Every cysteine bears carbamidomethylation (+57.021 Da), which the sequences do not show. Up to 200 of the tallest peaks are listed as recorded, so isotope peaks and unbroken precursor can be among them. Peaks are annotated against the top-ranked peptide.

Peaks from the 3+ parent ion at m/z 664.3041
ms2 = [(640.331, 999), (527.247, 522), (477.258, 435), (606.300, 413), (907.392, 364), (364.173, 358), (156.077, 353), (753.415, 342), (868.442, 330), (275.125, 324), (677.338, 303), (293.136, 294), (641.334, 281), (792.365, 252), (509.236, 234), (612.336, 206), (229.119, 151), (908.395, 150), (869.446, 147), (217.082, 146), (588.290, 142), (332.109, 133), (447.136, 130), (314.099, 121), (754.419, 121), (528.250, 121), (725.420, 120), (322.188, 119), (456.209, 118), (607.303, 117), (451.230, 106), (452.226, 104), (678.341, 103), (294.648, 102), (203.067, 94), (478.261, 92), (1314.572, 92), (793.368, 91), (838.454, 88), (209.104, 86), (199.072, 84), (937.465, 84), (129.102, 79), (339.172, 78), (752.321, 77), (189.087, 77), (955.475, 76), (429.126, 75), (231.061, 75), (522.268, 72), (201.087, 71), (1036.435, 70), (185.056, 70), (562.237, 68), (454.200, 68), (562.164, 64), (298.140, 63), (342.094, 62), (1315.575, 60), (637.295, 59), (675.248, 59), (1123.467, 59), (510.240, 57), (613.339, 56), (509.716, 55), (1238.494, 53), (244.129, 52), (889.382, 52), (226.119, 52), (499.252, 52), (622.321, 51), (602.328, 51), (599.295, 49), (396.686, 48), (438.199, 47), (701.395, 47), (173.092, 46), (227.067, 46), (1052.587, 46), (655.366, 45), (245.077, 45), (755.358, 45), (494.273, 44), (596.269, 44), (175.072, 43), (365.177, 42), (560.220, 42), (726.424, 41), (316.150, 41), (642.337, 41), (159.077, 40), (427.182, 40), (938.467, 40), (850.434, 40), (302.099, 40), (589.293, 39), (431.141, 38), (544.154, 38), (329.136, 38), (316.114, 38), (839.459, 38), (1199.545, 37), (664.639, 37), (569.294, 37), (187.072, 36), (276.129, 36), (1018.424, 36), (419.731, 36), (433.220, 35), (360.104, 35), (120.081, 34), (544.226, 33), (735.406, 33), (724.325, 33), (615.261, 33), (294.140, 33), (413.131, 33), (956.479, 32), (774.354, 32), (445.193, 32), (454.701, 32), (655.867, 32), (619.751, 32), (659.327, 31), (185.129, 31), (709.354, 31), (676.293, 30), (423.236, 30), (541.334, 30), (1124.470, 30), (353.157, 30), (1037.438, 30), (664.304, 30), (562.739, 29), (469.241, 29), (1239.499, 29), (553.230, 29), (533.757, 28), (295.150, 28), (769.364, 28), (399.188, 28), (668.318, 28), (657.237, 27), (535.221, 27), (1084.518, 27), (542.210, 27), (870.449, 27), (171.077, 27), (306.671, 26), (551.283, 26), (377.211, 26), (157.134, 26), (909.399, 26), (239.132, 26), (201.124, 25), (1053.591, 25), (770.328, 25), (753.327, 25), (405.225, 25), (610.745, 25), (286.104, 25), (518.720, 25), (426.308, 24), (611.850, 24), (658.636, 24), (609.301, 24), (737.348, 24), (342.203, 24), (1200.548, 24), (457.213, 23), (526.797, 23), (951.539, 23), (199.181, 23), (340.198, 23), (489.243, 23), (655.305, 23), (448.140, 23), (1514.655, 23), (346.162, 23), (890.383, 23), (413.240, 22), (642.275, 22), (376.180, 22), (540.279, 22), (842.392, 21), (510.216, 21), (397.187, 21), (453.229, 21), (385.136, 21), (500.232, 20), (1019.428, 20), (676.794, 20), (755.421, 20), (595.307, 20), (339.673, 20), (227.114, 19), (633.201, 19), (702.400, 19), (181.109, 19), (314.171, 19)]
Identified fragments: y1 +H = 156.077; y2 +H = 293.136; y3 +A = 364.173; y4 +L = 477.258; y4^2+ = 239.132; y5 +E = 606.300; y6 +A = 677.338; y6^2+ = 339.172; y7 +D = 792.365; y7^2+ = 396.686; y8 +D = 907.392; y8^2+ = 454.200; y9 +E = 1036.435; y9^2+ = 518.720; y10 +S = 1123.467; y10^2+ = 562.237; y11 +D = 1238.494; y11^2+ = 619.751; y12^2+ +L = 676.293; b4 = 456.209; b5 +A = 527.247; b6 +I = 640.331; b7 +L = 753.415; b7^2+ = 377.211; b8 +D = 868.442; b9 +S = 955.475; b10 +E = 1084.518; b11 +D = 1199.545; b12 +D = 1314.572; b14 +AE = 1514.655; y2-18 = 275.125; y3-18 = 346.162; y5-18 = 588.290; y5-18^2+ = 294.648; y6-18 = 659.327; y7-18 = 774.354; y8-18 = 889.382; y8-18^2+ = 445.193; y9-18 = 1018.424; y9-18^2+ = 509.716; y10-18^2+ = 553.230; y11-18^2+ = 610.745; b4-18 = 438.199; b5-18 = 509.236; b6-18 = 622.321; b7-18 = 735.406; b8-18 = 850.434; b9-18 = 937.465; b9-18^2+ = 469.241; b10-18^2+ = 533.757; a5 = 499.252; a6 = 612.336; a7 = 725.420; parent-17^3+ = 658.636; parent^3+ = 664.304; internal AI-28 = 157.134; internal DA-28 = 159.077; internal AE-28 = 173.092; internal DS-28 = 175.072; internal AH-28 = 181.109; internal DS-18 = 185.056; internal AI = 185.129; internal DA = 187.072; internal TD-28 = 189.087; internal TD-18 = 199.072; internal AE = 201.087; internal LD-28 = 201.124; internal DS = 203.067; internal AH = 209.104; internal TD = 217.082; internal ED-18 = 227.067; internal LD = 229.119; internal DD = 231.061; internal DK = 244.129; internal ED = 245.077; internal LDS-18 = 298.140; internal DDA = 302.099; internal DSE-18 = 314.099; internal AEL = 314.171; internal DAE = 316.114; internal LDS = 316.150; internal LAH = 322.188; internal DSE = 332.109; internal EDD-18 = 342.094; internal ILD = 342.203; internal EDD = 360.104; internal AILD = 413.240; internal KAIL = 426.308; internal EDDA = 431.141; internal DSED = 447.136; internal ELAH = 451.230; y2-18 M+1 = 276.129; y2 M+1 = 294.140; y5-18^2+ M+1 = 295.150; y6^2+ M+1 = 339.673; y3 M+1 = 365.177; y7^2+ M+1 = 397.187; internal DSED M+1 = 448.140; y8^2+ M+1 = 454.701; b4 M+1 = 457.213; y4 M+1 = 478.261; y9-18^2+ M+1 = 510.216; b5-18 M+1 = 510.240; b5 M+1 = 528.250; y10^2+ M+1 = 562.739; y5-18 M+1 = 589.293; y5 M+1 = 607.303; a6 M+1 = 613.339; b6 M+1 = 641.334; b6 M+2 = 642.337; parent^3+ M+1 = 664.639; y12^2+ M+1 = 676.794; y6 M+1 = 678.341; a7 M+1 = 726.424; b7 M+1 = 754.419; b7 M+2 = 755.421; y7 M+1 = 793.368; b8 M+1 = 869.446; b8 M+2 = 870.449; y8-18 M+1 = 890.383; y8 M+1 = 908.395; y8 M+2 = 909.399; b9-18 M+1 = 938.467; b9 M+1 = 956.479; y9-18 M+1 = 1019.428; y9 M+1 = 1037.438; y10 M+1 = 1124.470; b11 M+1 = 1200.548; y11 M+1 = 1239.499; b12 M+1 = 1315.575
Best hit: (-17.03)-QTDKAILDSEDDAELAHH (prob. 99%)
PTMs: cyclisation to pyroglutamate on the N-terminus; Theoretical neutral mass: 1989.8916 Da; Error: -0.6 ppm; Share of listed intensity explained: 83%; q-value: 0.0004; Source protein: L-cystine transporter TcyP (tcyP, P77529); Species: Escherichia coli; Precursor neutral mass: 1989.890 Da; Residues the ladder does not order: Q1-K4

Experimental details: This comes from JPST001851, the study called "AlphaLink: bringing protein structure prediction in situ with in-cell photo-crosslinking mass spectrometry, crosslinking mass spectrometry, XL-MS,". The sample is from Escherichia coli. Recorded for this sample: run type: fraction series; strain: K12; material: cells; treatment: photo-leucine labelling and in-cell UV crosslinking; dose: 0.75 mM photo-leucine; time: 22 h growth; medium: M9 minimal medium with 0.2% glucose; extract: membrane fraction, crosslinked peptides enriched by SCX and SEC; fraction: SCX20_SEC10. Enzyme: trypsin. Instrument of acquisition: Orbitrap Fusion Lumos.